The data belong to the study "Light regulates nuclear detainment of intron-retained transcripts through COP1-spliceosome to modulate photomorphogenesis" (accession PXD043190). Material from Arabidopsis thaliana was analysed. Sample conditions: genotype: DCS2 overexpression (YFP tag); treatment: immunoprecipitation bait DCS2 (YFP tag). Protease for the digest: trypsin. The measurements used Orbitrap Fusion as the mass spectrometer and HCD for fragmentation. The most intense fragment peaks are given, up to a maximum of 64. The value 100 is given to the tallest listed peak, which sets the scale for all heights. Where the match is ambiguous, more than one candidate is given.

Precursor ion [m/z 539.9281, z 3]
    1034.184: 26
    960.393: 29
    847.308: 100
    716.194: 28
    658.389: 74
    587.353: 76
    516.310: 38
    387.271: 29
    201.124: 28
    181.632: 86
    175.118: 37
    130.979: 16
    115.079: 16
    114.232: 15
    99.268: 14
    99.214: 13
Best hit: EDRTDDDLAAEVLR, 0.90
Modified residues: none; Calculated mass: 1616.7642 Da; Share of listed intensity explained: 61%; Bond coverage: 6 of 13; Precursor neutral mass: 1616.762 Da; Stretches of unproven order: E1-D7, V12-L13
Ion assignments:
| m/z | ion |
|---|---|
| 175.118 | y1 |
| 387.271 | y3 |
| 516.310 | y4 |
| 587.353 | y5 |
| 658.389 | y6 |
| 847.308 | b7 |
| 960.393 | b8 |